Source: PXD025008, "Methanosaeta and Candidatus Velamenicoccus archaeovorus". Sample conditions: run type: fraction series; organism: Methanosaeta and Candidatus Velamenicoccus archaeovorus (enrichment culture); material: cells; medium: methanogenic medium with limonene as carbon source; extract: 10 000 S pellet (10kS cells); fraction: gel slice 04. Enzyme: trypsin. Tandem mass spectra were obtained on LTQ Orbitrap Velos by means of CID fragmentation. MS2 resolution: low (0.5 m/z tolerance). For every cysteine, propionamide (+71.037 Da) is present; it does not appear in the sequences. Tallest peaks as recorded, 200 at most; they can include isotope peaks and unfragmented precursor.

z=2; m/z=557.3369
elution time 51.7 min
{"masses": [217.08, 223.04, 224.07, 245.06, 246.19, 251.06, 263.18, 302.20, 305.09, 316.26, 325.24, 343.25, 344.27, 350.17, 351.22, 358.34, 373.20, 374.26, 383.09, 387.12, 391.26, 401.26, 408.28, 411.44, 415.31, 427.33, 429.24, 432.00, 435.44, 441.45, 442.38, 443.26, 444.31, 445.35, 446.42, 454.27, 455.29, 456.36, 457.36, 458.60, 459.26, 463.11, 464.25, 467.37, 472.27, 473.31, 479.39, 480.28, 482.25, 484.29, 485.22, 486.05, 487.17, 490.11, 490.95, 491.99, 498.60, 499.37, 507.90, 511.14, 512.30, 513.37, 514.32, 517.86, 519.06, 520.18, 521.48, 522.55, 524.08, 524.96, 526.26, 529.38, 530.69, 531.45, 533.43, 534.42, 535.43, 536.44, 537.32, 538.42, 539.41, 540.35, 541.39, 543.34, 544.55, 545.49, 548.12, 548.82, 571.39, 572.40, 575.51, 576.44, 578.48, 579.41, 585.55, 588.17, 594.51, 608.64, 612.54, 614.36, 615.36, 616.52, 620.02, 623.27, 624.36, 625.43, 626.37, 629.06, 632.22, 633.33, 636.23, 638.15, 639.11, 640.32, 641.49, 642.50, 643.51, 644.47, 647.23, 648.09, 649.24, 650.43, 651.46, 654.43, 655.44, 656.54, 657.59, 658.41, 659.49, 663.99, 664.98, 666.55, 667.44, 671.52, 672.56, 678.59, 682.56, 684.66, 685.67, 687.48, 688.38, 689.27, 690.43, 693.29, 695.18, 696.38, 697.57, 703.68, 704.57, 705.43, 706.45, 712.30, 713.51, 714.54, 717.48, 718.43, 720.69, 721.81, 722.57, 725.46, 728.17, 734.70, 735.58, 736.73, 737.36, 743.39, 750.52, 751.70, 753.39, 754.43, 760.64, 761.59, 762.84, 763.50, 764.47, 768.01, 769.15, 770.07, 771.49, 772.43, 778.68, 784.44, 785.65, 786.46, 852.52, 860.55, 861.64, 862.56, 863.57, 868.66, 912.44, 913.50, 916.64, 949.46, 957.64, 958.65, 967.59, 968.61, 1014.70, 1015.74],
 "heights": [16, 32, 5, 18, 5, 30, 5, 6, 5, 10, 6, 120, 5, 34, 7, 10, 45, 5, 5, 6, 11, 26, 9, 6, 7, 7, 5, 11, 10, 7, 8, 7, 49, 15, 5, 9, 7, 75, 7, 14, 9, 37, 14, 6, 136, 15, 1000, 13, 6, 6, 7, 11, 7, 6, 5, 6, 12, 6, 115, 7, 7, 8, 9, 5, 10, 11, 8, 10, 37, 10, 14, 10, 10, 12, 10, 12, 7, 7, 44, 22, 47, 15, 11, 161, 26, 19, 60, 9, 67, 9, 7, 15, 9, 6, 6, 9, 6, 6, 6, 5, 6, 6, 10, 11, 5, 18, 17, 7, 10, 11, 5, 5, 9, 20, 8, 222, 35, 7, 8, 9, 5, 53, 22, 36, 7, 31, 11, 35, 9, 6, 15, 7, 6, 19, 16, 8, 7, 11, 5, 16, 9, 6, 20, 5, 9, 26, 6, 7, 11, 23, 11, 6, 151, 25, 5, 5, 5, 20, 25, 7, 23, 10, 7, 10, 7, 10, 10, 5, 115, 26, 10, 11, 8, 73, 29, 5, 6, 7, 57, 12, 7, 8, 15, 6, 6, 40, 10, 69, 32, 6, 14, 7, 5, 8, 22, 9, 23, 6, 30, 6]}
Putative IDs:
1. VGPFAVSIPVK (near certain)
Elemental formula: C54H88N12O13
Mass error: -0.1 ppm
Cleavages seen: 9 of 10
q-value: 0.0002
Precursor neutral mass: 1112.659 Da
Residues whose order the peaks leave open: P9-V10
Ion assignments: 343.25: y3 | 373.20: a4 | 401.26: b4 | 444.31: a5 | 456.36: y4 | 457.36: y4 isotope | 472.27: b5 | 473.31: b5 isotope | 479.39: y9 2+ | 507.90: y10 2+ | 543.34: y5 | 571.39: b6 | 572.40: b6 isotope | 640.32: b7-H2O | 641.49: b7-H2O isotope | 642.50: y6 | 643.51: y6 isotope | 658.41: b7 | 659.49: b7 isotope | 696.38: y7-NH3 | 697.57: y7-NH3 isotope | 713.51: y7 | 714.54: y7 isotope | 753.39: b8-H2O | 754.43: b8-H2O isotope | 771.49: b8 | 772.43: b8 isotope | 860.55: y8 | 861.64: y8 isotope | 957.64: y9 | 958.65: y9 isotope | 967.59: b10 | 968.61: b10 isotope | 1014.70: y10 | 1015.74: y10 isotope